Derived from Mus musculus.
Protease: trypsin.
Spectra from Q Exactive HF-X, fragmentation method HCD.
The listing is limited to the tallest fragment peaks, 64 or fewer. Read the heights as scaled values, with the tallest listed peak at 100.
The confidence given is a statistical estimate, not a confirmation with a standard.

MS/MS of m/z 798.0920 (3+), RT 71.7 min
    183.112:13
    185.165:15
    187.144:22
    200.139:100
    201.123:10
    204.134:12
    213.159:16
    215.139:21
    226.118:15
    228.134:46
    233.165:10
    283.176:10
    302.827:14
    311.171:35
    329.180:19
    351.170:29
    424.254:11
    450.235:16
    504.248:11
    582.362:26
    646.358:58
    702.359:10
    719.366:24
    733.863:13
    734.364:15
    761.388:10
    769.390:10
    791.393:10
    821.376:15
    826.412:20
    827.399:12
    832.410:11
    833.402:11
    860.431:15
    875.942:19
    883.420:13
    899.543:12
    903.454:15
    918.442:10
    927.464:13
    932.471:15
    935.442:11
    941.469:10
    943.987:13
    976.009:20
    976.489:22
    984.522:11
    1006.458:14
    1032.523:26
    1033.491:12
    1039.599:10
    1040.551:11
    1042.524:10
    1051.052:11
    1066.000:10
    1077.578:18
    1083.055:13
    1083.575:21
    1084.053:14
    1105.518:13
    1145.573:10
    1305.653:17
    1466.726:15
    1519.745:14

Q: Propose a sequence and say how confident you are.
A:
  NITLSLVANPSHLEAADPVVM[Oxidation]GK, 99%

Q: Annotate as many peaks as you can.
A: {"a2": 200.139, "y6": 646.358, "b2": 228.134, "b3-H2O": 311.171, "y3": 351.170, "y10": 1032.523, "y6-CH4SO": 582.362, "internal IT-CO": 187.144, "internal IT": 215.139, "y19 2+": 976.009, "y16 2+": 826.412, "b3": 329.180, "y17 2+": 875.942, "y4": 450.235, "internal LV": 213.159, "y18 2+": 932.471, "internal LV-CO": 185.165, "y14": 1466.726, "y14 2+ M+1": 734.364, "y9": 903.454, "y21 2+": 1083.055, "y14 2+": 733.863, "internal LS-H2O": 183.112, "y2": 204.134, "b4-H2O": 424.254, "y8": 832.410, "internal LS": 201.123, "y11": 1145.573, "y7": 761.388}

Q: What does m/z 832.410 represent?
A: m/z 832.410 is labelled y8, which refers to the last 8 residues (ADPVVMGK), charge 1+.